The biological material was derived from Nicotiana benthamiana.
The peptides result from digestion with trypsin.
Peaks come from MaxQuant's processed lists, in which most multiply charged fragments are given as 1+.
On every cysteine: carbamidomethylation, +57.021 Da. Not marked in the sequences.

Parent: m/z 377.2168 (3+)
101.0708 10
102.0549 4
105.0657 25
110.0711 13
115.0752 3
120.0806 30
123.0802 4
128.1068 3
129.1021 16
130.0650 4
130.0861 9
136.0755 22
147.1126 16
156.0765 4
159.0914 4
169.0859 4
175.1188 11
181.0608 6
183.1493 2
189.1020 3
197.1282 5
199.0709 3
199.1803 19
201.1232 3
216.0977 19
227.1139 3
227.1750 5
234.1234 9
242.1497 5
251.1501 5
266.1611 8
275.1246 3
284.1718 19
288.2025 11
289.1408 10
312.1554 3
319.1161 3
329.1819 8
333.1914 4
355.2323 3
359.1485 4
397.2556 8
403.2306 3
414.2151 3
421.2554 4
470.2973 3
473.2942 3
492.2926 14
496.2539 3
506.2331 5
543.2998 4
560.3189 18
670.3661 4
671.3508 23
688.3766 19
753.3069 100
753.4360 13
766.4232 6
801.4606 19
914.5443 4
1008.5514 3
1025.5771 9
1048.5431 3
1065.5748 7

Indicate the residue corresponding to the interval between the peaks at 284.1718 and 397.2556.
The distance between the peaks is 113.0838, which fits the residue mass of leucine or isoleucine (L/I), 113.0841.

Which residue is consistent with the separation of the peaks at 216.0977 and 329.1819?
It works out to 113.0842, which fits leucine or isoleucine (L/I) (residue mass 113.0841).

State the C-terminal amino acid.
K (lysine).

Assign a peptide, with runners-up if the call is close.
1. SQLLQYIHK (prob. 0.99)

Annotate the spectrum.
Imm-Q (101.0708) | Imm-H (110.0711) | y1-H2O (129.1021) | y1-NH3 (130.0861) | Imm-Y (136.0755) | y1 (147.1126) | b2-NH3 (199.0709) | b2 (216.0977) | y2-H2O (266.1611) | y2 (284.1718) | b3-NH3 (312.1554) | b3 (329.1819) | internal-QLL (355.2323) | y3 (397.2556) | internal-YIH (414.2151) | y4 (560.3189) | y5-NH3 (671.3508) | y5 (688.3766) | y6 (801.4606) | y7 (914.5443) | y8-NH3 (1025.5771)

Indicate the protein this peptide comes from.
DNA replication licensing factor MCM4 (LOC104234170, A0A1U7X577, Nicotiana sylvestris), residues 481 to 489 (shared; other genes: 2).